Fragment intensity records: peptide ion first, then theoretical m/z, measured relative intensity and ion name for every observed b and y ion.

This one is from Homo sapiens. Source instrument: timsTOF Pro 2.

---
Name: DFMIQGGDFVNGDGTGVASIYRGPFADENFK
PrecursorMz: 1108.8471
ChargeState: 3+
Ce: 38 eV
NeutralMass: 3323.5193
msms:
  263.103: 698  # b2
  394.143: 635  # b3
  507.227: 635  # b4
  635.286: 94  # b5
  652.294: 583  # y5
  692.307: 500  # b6
  723.331: 479  # y6
  749.329: 771  # b7
  807.899: 1000  # y14²⁺
  857.433: 562  # y15²⁺
  1011.424: 438  # b9
  1022.492: 500  # y19²⁺
  1051.003: 646  # y20²⁺
  1157.559: 875  # y22²⁺
  1317.117: 635  # y25²⁺
  1345.628: 635  # y26²⁺
  1396.584: 792  # b13
  1409.657: 552  # y27²⁺

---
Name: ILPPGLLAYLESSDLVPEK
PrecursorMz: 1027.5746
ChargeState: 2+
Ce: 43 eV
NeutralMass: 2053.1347
msms:
  227.175: 669  # b2
  373.208: 1000  # y3
  472.277: 539  # y4
  585.361: 530  # y5
  591.386: 678  # b6
  704.471: 330  # b7
  775.508: 409  # b8
  874.452: 165  # y8
  938.571: 374  # b9
  1003.494: 687  # y9
  1051.655: 217  # b10
  1116.578: 617  # y10
  1279.642: 339  # y11
  1350.679: 539  # y12

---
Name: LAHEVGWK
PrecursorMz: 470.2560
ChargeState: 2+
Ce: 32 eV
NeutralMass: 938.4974
msms:
  322.187: 528  # b3
  333.192: 350  # y2
  390.214: 624  # y3
  451.230: 288  # b4
  489.282: 462  # y4
  550.298: 156  # b5
  607.320: 401  # b6
  618.325: 1000  # y5
  755.383: 590  # y6
  793.399: 56  # b7
  826.421: 574  # y7

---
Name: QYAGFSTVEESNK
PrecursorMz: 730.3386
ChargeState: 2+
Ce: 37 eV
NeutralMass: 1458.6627
msms:
  292.129: 430  # b2
  348.188: 477  # y3
  363.166: 331  # b3
  420.188: 686  # b4
  477.230: 326  # y4
  567.256: 64  # b5
  606.273: 802  # y5
  654.288: 372  # b6
  705.341: 762  # y6
  806.389: 773  # y7
  893.421: 1000  # y8
  1040.490: 227  # y9
  1097.511: 436  # y10
  1168.548: 494  # y11
  1331.611: 145  # y12

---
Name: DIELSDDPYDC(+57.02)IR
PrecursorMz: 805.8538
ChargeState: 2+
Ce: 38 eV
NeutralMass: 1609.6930
msms:
  229.118: 375  # b2
  358.161: 1000  # b3
  448.234: 166  # y3
  471.245: 427  # b4
  558.277: 261  # b5
  563.261: 232  # y4
  673.304: 166  # b6
  726.324: 261  # y5
  788.331: 256  # b7
  823.377: 322  # y6
  938.404: 123  # y7
  1048.447: 204  # b9
  1053.431: 237  # y8
  1140.463: 417  # y9
  1253.547: 242  # y10
  1382.589: 218  # y11

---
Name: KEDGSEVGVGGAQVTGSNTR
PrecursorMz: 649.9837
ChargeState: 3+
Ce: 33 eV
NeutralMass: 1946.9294
msms:
  318.159: 272  # y6²⁺
  431.723: 391  # y8²⁺
  451.217: 398  # b9²⁺
  517.225: 169  # b5
  534.263: 146  # y5
  573.797: 69  # y12²⁺
  635.311: 306  # y6
  646.268: 330  # b6
  734.379: 1000  # y7
  745.336: 188  # b7
  802.358: 326  # b8
  862.438: 230  # y8
  901.426: 199  # b9
  933.475: 207  # y9
  958.448: 130  # b10
  990.496: 146  # y10
  1015.469: 226  # b11
  1047.518: 153  # y11
  1086.506: 107  # b12
  1214.565: 207  # b13
  1313.633: 88  # b14

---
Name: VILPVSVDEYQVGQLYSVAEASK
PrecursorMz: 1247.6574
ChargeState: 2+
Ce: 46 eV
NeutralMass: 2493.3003
msms:
  234.145: 659  # y2
  305.182: 516  # y3
  326.244: 500  # b3
  423.297: 865  # b4
  505.262: 1000  # y5
  522.365: 913  # b5
  604.330: 333  # y6
  609.397: 349  # b6
  691.362: 580  # y7
  708.465: 825  # b7
  854.425: 421  # y8
  952.535: 397  # b9
  967.509: 563  # y9
  1095.568: 71  # y10
  1115.598: 516  # b10
  1152.589: 397  # y11
  1243.657: 71  # b11
  1251.658: 79  # y12
  1342.725: 262  # b12
  1379.717: 238  # y13
  1527.805: 151  # b14
  1542.780: 325  # y14

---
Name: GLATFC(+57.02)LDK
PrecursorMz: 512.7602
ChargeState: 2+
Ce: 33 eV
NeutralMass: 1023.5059
msms:
  262.140: 1000  # y2
  375.224: 255  # y3
  490.266: 489  # b5
  535.254: 830  # y4
  682.323: 277  # y5
  783.371: 575  # y6
  854.408: 585  # y7

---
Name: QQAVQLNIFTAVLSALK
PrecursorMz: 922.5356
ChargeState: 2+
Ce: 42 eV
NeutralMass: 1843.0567
msms:
  328.162: 944  # b3
  331.234: 873  # y3
  427.230: 690  # b4
  531.350: 845  # y5
  668.373: 423  # b6
  802.503: 1000  # y8
  949.572: 437  # y9
  1062.656: 296  # y10
  1143.616: 253  # b10
  1176.699: 662  # y11
  1289.783: 648  # y12
  1516.910: 282  # y14

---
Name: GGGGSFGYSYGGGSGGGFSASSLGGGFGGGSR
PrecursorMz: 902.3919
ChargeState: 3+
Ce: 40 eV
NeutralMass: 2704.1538
msms:
  262.151: 892  # y2
  319.156: 180  # y7²⁺
  376.194: 207  # y4
  433.215: 478  # y5
  463.194: 496  # b6
  520.215: 496  # b7
  580.284: 901  # y6
  637.305: 414  # y7
  683.278: 478  # b8
  694.327: 532  # y8
  751.348: 604  # y9
  770.310: 225  # b9
  864.432: 549  # y10
  886.901: 559  # y22²⁺
  933.374: 279  # b10
  951.464: 1000  # y11
  968.433: 414  # y23²⁺
  990.395: 378  # b11
  1011.949: 793  # y24²⁺
  1038.496: 432  # y12
  1047.417: 396  # b12
  1104.438: 225  # b13
  1109.533: 423  # y13
  1191.470: 162  # b14
  1196.565: 351  # y14
  1457.677: 549  # y17
  1509.603: 81  # b18
  1514.698: 423  # y18

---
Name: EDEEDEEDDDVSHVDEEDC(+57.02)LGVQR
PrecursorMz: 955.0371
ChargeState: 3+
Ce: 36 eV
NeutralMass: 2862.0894
msms:
  374.119: 610  # b3
  402.246: 530  # y3
  459.267: 640  # y4
  572.352: 210  # y5
  660.298: 440  # y11²⁺
  728.828: 560  # y12²⁺
  732.382: 650  # y6
  772.344: 470  # y13²⁺
  847.409: 430  # y7
  976.452: 290  # y8
  991.301: 590  # b8
  994.419: 410  # y17²⁺
  1058.940: 690  # y18²⁺
  1123.461: 700  # y19²⁺
  1146.380: 550  # b19²⁺
  1180.975: 1000  # y20²⁺
  1245.496: 760  # y21²⁺
  1280.967: 350  # b22²⁺
  1310.017: 600  # y22²⁺
  1320.423: 100  # b11

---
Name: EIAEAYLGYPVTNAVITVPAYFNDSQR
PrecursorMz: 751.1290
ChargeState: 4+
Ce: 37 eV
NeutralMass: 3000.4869
msms:
  390.210: 648  # y3
  443.214: 265  # b4
  465.209: 401  # y7²⁺
  505.237: 519  # y4
  514.251: 426  # b5
  549.254: 1000  # y9²⁺
  619.279: 321  # y5
  649.312: 333  # y11²⁺
  677.314: 123  # b6
  705.854: 130  # y12²⁺
  766.348: 191  # y6
  790.398: 364  # b7
  847.420: 481  # b8
  929.411: 519  # y7
  1000.448: 173  # y8
  1010.483: 315  # b9
  1097.501: 525  # y9
  1297.617: 451  # y11

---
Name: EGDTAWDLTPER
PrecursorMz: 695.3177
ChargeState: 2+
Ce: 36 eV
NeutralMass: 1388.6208
msms:
  401.214: 496  # y3
  403.146: 557  # b4
  474.183: 530  # b5
  502.262: 982  # y4
  615.346: 756  # y5
  730.373: 1000  # y6
  888.373: 87  # b8
  916.452: 435  # y7
  987.489: 530  # y8
  989.421: 635  # b9